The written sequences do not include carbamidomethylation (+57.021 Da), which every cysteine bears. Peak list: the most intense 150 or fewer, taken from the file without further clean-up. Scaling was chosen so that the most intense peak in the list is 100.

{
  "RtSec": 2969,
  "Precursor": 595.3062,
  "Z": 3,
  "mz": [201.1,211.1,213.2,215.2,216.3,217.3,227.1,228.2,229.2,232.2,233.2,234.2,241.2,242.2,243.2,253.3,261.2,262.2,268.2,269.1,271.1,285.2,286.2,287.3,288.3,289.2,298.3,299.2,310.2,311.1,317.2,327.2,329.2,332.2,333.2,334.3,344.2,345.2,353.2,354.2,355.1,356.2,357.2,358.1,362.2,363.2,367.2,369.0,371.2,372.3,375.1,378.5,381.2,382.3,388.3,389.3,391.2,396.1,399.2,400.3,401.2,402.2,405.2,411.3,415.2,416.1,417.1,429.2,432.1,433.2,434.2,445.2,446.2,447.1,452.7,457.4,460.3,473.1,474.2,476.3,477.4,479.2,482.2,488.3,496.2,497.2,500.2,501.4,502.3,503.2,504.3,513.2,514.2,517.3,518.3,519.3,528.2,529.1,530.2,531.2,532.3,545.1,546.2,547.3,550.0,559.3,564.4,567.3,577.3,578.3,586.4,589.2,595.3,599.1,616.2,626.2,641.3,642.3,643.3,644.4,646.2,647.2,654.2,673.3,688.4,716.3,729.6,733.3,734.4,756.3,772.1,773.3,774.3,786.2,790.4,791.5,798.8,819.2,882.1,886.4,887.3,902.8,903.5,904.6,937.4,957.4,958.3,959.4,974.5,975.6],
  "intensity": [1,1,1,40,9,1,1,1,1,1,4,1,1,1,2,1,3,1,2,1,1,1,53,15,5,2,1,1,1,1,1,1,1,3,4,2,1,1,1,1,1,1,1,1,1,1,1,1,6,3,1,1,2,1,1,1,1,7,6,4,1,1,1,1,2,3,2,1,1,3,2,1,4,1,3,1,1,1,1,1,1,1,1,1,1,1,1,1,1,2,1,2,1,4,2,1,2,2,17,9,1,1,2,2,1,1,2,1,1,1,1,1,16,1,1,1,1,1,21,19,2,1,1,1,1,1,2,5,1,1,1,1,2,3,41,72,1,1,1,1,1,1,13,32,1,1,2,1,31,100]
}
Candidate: GLYGLASANGFSEAITGR
Estimated confidence: fairly high
Molecular formula: C78H122N22O26
Monoisotopic mass: 1782.8901 Da
Precursor mass error: +3.8 ppm
Bond coverage: 3 of 17
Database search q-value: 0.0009
Protein: Toxin YqcG (yqcG, P45942)
Protein positions: 354-371
Fragment annotation: y3 333.2, y4 446.2, y4 M+1 447.1, b10(2+) 452.7

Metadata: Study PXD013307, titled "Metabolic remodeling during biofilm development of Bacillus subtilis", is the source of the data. Species of origin: Bacillus subtilis subsp. subtilis NCIB 3610 = ATCC 6051 = DSM 10. The sample: strain: NCIB 3610; material: pellicle biofilm cells; time: 28 h. Protein cleavage by trypsin. The method of fragmentation was HCD. Fragment m/z values are accurate only to about 0.5.